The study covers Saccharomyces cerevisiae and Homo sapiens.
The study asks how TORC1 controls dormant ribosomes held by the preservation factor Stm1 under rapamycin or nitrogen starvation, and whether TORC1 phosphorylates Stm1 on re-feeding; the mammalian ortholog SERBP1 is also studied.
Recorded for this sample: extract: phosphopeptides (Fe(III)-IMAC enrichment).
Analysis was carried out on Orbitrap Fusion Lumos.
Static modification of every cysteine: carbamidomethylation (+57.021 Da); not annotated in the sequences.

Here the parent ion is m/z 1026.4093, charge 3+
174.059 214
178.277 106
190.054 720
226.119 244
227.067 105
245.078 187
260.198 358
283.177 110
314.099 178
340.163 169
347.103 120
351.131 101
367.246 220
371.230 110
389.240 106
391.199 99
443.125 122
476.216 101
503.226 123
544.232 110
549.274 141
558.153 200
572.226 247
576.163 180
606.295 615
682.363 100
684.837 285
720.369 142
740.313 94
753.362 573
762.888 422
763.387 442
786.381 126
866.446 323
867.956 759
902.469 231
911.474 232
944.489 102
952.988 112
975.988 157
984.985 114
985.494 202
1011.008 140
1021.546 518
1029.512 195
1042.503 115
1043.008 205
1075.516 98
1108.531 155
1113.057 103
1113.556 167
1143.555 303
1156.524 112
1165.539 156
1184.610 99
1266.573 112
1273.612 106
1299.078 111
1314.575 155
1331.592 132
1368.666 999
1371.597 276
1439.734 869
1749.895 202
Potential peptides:
1. (ac)-M(ox)EDS(ph)M(ox)DMDM(ox)SPLRPQNYLFGCELK (0.70)
2. (ac)-M(ox)EDSM(ox)DMDM(ox)S(ph)PLRPQNYLFGCELK (0.15)
3. (ac)-M(ox)EDS(ph)MDM(ox)DM(ox)SPLRPQNYLFGCELK (0.10)
Positional isomers that this scan does not fully resolve.
Measured neutral mass: 3076.206 Da
Peak annotations, taking the likeliest candidate: b1 (190.054), int. PQ (226.119), int. ED-H2O (227.067), int. ED (245.078), y2 (260.198), int. PQN (340.163), int. GCE (347.103), int. PLR (367.246), y3-H2O (371.230), y3 (389.240), int. NYL (391.199), int. PQNY (503.226), y4 (549.274), y5 (606.295), y11²⁺ (684.837), y6 (753.362), y12²⁺ (762.888), int. PQNYLF (763.387), y7 (866.446), y14²⁺ (867.956), y15-H2O²⁺ (902.469), y15²⁺ (911.474), y16-CH4SO²⁺ (952.988), y16-H2O²⁺ (975.988), y16²⁺ (984.985), y16²⁺ 13C (985.494), y8 (1029.512), y17²⁺ (1042.503), y17²⁺ 13C (1043.008), y9 (1143.555), y19-H2O²⁺ (1156.524), y19²⁺ (1165.539), y11 (1368.666)